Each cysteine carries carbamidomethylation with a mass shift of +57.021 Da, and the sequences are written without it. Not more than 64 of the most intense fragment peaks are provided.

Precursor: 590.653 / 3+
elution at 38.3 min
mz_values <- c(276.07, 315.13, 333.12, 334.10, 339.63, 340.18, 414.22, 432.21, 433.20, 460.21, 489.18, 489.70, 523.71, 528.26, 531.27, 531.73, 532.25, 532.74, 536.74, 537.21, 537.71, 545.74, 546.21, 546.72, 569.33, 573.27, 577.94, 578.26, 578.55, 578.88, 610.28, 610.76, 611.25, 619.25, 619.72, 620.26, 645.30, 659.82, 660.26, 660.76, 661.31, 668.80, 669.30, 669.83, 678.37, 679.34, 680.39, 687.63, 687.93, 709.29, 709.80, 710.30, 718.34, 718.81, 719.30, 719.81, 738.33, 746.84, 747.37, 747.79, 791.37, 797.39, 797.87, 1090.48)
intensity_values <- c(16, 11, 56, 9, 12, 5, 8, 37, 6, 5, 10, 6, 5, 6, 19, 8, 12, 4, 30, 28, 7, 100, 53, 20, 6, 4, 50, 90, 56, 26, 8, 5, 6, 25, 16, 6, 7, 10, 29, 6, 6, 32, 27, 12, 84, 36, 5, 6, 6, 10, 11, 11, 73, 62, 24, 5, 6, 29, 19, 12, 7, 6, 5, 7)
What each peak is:
y9++ 545.74
b10-H2O++ 546.21
y3 432.21
y11++ 668.80
y5 660.26
b12++ 669.30
y10++ 619.25
b13++ 747.37
y2 276.07
y3-H2O 414.22
y6 791.37
b9++ 489.70
y3 isotope 433.20
Rank 1: FTGKVFLNAMLDREK with an M+1 precursor
Probability correct: 80%
Competing matches: FTGKVFLN[Deamidated]AMLDREK (15%)
The 1 Da shift has two readings: isotope or deamidation.
From protein: Cadherin-15 (CDH15, P55291)
Position in protein: 100-114
Observed mass: 1768.937 Da (M+1 peak)

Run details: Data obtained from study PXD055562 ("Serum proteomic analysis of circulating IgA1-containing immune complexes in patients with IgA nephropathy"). The sample was obtained from Homo sapiens. Protein cleavage by trypsin. Precursors were fragmented using CID; instrument: LTQ Orbitrap Velos. MS2 resolution: low (0.5 m/z tolerance).